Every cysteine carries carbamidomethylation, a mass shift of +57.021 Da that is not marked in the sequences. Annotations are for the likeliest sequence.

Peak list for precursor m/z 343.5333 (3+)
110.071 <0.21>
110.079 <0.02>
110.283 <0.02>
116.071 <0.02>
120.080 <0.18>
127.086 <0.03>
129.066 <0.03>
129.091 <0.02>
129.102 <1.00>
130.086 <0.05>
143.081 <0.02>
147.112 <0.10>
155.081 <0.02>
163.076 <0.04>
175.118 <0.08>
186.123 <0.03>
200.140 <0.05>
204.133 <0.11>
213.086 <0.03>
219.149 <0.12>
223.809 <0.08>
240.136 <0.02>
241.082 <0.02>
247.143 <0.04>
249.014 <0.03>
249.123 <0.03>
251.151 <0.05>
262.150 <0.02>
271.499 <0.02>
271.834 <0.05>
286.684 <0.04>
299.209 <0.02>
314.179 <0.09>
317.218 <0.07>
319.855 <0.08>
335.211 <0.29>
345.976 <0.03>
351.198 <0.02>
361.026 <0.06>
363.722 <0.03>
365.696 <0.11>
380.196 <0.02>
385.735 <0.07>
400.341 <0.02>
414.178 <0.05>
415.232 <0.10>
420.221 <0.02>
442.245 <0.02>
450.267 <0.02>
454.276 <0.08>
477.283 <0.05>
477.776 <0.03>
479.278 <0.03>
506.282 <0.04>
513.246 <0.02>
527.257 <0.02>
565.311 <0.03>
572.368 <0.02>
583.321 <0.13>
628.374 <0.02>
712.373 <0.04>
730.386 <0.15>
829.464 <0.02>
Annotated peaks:
Imm-H	110.071
Imm-F	120.080
y1-H2O	129.102
y1-NH3	130.086
y1	147.112
y2-H2O	186.123
b2	200.140
y2	204.133
b3	299.209
y3	317.218
y8+++	319.855
y6++	365.696
int FEH	414.178
y7++	415.232
y4	454.276
y8++	479.278
int VFEH	513.246
int FEHI	527.257
y5-H2O	565.311
y5	583.321
b6	712.373
y6	730.386
y7	829.464
Best match: AKVFEHIGK, very strong, 99%
Intensity explained: 62%
Neutral mass: 1027.578 Da
Order taken from the database: none

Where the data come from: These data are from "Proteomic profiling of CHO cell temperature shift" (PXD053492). In terms of species, the sample is from Cricetulus griseus. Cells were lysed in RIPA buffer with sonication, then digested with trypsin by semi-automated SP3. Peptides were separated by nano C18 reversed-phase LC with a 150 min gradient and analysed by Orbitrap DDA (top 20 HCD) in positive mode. The sample: strain: CHO-K1 (monoclonal antibody producing); material: cells; medium: SFM-II; treatment: 37 °C (no shift). The proteins underwent trypsin digestion. Measured on Orbitrap Eclipse (HCD).